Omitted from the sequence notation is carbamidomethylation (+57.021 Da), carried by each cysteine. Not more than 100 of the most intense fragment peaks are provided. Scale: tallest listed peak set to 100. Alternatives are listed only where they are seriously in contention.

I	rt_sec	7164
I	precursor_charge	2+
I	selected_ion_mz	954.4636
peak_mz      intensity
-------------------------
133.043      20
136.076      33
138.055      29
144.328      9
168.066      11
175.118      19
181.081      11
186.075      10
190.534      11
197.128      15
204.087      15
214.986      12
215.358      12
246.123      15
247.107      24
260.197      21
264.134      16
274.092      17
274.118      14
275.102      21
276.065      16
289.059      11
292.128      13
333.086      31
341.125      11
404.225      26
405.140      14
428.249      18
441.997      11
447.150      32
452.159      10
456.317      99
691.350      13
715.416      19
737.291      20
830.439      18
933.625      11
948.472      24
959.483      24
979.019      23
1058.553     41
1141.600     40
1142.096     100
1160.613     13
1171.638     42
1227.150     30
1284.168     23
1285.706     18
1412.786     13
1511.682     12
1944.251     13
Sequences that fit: {"GDCYQILVEDCVPVLK": "near certain"}
Mods: only the fixed ones
Formula: C83H134N20O27S2
Theoretical neutral mass: 1906.9169 Da
Error: -2.2 ppm
Matched intensity: 35%
Bond coverage: 9 of 15
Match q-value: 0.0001
Source protein: Spermine synthase (SMS, A0A671TST9)
Protein's organism: Sparus aurata
Neutral mass: 1906.913 Da
Stretches of unproven order: G1-C3, Q5-I6, C11-V12, P13-V14, L15-K16
Interpreted peaks: 260.197 y2 | 456.317 y4 | 715.416 y6 | 830.439 y7 | 959.483 y8 | 1058.553 y9 | 1171.638 y10 | 1412.786 y12 | 333.086 b3 | 737.291 b6 | 452.159 internal CYQ | 133.043 Imm-C(cam) | 136.076 Imm-Y

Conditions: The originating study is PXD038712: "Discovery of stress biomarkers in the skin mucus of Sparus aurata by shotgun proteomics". The sample under study is from Sparus aurata. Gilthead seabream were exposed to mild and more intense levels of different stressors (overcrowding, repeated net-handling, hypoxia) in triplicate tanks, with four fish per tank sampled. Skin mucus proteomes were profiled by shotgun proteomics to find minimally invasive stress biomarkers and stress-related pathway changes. Sample details: material: skin mucus; treatment: hypoxia. The peptides come from proteins digested with trypsin. Acquired on Q Exactive.